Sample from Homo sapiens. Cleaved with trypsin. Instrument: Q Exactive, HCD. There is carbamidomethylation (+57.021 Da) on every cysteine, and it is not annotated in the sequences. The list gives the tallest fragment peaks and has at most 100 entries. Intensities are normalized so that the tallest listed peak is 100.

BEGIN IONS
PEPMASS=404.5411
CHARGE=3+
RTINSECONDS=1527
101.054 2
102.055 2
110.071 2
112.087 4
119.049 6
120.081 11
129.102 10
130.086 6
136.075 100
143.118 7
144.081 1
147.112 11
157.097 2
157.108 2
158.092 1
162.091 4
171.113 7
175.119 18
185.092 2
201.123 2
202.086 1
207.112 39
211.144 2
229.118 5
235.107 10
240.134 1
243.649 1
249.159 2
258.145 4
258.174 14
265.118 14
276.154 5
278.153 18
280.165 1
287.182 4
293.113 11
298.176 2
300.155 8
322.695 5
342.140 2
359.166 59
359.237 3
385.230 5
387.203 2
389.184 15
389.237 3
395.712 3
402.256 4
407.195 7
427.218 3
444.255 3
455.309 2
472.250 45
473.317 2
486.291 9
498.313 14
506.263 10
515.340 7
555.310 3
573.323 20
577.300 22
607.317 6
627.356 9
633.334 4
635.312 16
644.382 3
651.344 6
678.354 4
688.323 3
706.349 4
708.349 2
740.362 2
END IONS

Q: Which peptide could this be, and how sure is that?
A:
1) RSDLYAVEMK (confidence 99%)

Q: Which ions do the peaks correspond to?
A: 147.11 [y1], 278.15 [y2], 407.20 [y3], 506.26 [y4], 577.30 [y5], 740.36 [y6], 359.17 [b3], 472.25 [b4], 635.31 [b5], 706.35 [b6], 129.10 [y1-H2O], 130.09 [y1-NH3], 389.18 [y3-H2O], 342.14 [b3-NH3], 444.26 [a4], 607.32 [a5], 678.35 [a6], 143.12 [AV-CO internal], 171.11 [AV internal], 201.12 [DL-CO internal], 207.11 [YA-CO internal], 229.12 [DL internal], 235.11 [YA internal], 300.16 [AVE internal], 102.06 [Imm-E], 112.09 [Imm-R-NH3], 136.08 [Imm-Y]